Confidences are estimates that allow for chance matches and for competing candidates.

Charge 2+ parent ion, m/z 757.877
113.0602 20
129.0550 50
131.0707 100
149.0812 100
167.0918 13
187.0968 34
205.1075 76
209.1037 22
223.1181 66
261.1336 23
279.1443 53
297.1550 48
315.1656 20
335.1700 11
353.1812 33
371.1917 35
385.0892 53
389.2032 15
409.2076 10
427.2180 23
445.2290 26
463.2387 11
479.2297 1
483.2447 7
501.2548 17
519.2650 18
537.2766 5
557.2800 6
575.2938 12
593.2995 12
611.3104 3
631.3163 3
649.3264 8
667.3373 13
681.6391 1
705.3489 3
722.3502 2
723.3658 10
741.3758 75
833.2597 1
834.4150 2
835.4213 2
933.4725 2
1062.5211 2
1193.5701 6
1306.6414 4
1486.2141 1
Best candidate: AHIMEVQINGGSMK
Assignment confidence: 0.90
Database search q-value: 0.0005
Source protein: 60S ribosomal protein L3 (PF3D7_1027800, Q8IJC6)
Protein's organism: Plasmodium falciparum
Labelled peaks:
209.10	b2
479.23	y5
722.35	y13^2
834.42	y8
933.47	y9
1062.52	y10
1193.57	y11
1306.64	y12

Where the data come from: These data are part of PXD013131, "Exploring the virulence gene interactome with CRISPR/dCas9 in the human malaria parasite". The sample under study is from Plasmodium falciparum 3D7. Conditions of this sample: strain: 3D7. Protease for the digest: trypsin. The fragmentation method was HCD, and the measurements were made on Q Exactive HF-X.